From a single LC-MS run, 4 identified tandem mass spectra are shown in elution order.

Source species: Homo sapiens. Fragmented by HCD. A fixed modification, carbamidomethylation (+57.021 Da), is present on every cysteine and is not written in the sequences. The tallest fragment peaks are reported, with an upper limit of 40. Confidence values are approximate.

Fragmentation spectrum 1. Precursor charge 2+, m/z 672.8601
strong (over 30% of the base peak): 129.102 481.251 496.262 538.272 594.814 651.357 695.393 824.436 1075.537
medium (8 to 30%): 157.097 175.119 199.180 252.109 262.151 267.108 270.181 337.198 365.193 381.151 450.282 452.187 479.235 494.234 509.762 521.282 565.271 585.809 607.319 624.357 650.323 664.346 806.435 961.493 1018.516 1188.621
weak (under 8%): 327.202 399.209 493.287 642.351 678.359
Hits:
1) [Carbamyl]-IIGGHEAKPHSR (prob. 0.99)
Molecular formula: C57H93N21O17 | Precursor mass error: -0.1 ppm | Share of listed intensity explained: 83%
Peak labels: 129.102 is a1, 157.097 is b1, 175.119 is y1, 252.109 is internal GGH, 262.151 is y2, 267.108 is internal HE, 270.181 is b2, 327.202 is b3, 365.193 is internal IGGH, 381.151 is internal GGHE, 399.209 is y3, 479.235 is y4-NH3, 481.251 is y8(2+), 493.287 is a5, 496.262 is y4, 509.762 is y9(2+), 521.282 is b5, 538.272 is y10(2+), 585.809 is b11(2+), 594.814 is y11(2+), 624.357 is y5, 650.323 is b6, 664.346 is parent-NH3(2+), 695.393 is y6, 824.436 is y7, 961.493 is y8, 1018.516 is y9, 1075.537 is y10, 1188.621 is y11

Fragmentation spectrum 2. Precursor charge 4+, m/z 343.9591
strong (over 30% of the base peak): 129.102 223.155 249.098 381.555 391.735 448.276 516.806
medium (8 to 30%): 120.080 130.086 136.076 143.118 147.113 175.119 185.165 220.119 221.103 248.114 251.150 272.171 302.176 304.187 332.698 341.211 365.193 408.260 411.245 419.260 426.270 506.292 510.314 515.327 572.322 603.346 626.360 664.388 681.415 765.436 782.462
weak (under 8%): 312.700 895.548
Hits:
1) LVQHITGPVRPR (prob. 0.99)
Molecular formula: C61H105N21O15 | Precursor mass error: -1.9 ppm | Share of listed intensity explained: 59% | Species: Homo sapiens
Peak labels: 175.119 is y1, 185.165 is a2, 223.155 is internal HI-CO, 251.150 is internal HI, 272.171 is y2, 304.187 is y5-NH3(2+), 312.700 is y5(2+), 332.698 is y6-NH3(2+), 341.211 is y6(2+), 365.193 is internal VQH, 391.735 is y7(2+), 411.245 is y3-NH3, 448.276 is y8(2+), 510.314 is y4-NH3, 516.806 is y9(2+), 572.322 is y10-NH3(2+), 664.388 is y6-NH3, 681.415 is y6, 765.436 is y7-NH3, 782.462 is y7, 895.548 is y8

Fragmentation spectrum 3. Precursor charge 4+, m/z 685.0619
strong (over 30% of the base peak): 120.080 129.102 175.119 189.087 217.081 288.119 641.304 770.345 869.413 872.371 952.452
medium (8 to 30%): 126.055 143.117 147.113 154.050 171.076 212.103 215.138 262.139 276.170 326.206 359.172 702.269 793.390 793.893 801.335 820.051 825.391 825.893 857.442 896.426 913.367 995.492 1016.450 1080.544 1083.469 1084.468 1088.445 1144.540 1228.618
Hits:
1) SEAVADREDDPNFFKM[Oxidation]VEGFFDR (prob. 0.90)
Molecular formula: C120H173N31O41S | Precursor mass error: +2.2 ppm | Share of listed intensity explained: 63% | Species: Homo sapiens
Peak labels: 120.080 is imm. F, 175.119 is y1, 189.087 is a2, 212.103 is internal PN, 217.081 is b2, 276.170 is internal FK, 288.119 is b3, 359.172 is internal PNF, 641.304 is y5, 770.345 is y6, 793.390 is y13-CH4SO(2+), 793.893 is y13-CH4SO(2+) 13C, 825.391 is y13(2+), 825.893 is y13(2+) 13C, 869.413 is y7, 952.452 is y8-CH4SO, 1016.450 is y8, 1080.544 is y9-CH4SO, 1088.445 is b10, 1144.540 is y9

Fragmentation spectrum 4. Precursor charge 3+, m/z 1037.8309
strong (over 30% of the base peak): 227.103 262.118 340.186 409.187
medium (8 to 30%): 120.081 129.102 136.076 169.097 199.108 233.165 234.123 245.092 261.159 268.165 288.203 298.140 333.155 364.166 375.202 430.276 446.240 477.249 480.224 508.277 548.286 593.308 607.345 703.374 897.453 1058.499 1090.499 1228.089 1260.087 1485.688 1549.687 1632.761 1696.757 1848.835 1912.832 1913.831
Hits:
1) FNFLAPELPAVSEFSTSETM[Oxidation]GHSADRLAA (prob. 0.90)
Molecular formula: C137H207N35O46S | Precursor mass error: +1.7 ppm | Share of listed intensity explained: 88% | Species: Homo sapiens
Peak labels: 120.081 is imm. F, 169.097 is internal AP, 199.108 is internal PE-CO, 227.103 is internal PE, 233.165 is internal FL-CO, 234.123 is a2, 245.092 is b2-NH3, 261.159 is internal FL, 262.118 is b2, 268.165 is internal PAV, 298.140 is internal APE, 340.186 is internal PEL, 375.202 is internal NFL, 409.187 is b3, 430.276 is y4, 446.240 is internal NFLA, 508.277 is internal PELPA, 593.308 is b5, 607.345 is internal PELPAV, 703.374 is y7, 897.453 is y9, 1058.499 is y21-CH4SO(2+), 1090.499 is y21(2+), 1228.089 is y24-CH4SO(2+), 1260.087 is y24(2+), 1485.688 is y15-CH4SO, 1549.687 is y15, 1632.761 is y16-CH4SO, 1696.757 is y16, 1848.835 is y18-CH4SO, 1912.832 is y18, 1913.831 is y18 13C